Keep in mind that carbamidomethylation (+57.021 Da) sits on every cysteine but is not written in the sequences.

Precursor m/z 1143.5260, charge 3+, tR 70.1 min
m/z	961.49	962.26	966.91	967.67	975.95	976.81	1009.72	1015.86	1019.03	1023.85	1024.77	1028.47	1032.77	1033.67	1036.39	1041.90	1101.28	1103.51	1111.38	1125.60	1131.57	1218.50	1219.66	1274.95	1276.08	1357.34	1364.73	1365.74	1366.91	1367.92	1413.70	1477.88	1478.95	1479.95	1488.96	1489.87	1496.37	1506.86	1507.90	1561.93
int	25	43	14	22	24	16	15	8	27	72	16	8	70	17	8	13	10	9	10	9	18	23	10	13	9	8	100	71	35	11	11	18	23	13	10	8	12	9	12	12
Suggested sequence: ESEKENYLSEHCPPLHIPGSMSEVQELCK via the M+1 peak
Chance of being right: 40%
Lower-ranked matches: ESEKENYLSEHCPPLHIPGSMSEVQ[Deamidated]ELCK, probability 15%
Neutral mass: 3427.556 Da (M+1 peak)
Peak labels (best match): 1364.73 = y12; 961.49 = y17++; 1274.95 = y22++; 1028.47 = y26+++; 975.95 = b16++; 1032.77 = b17++; 1218.50 = b21++ or y21++; 1477.88 = y25++ or y13; 1365.74 = y12 iso1

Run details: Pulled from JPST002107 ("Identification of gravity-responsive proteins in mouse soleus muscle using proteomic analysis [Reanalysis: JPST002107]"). The sample analysed here came from Mus musculus. The protease here was trypsin. Acquired on LTQ Orbitrap Elite with CID. Fragment masses are of low resolution, good to about 0.5 m/z.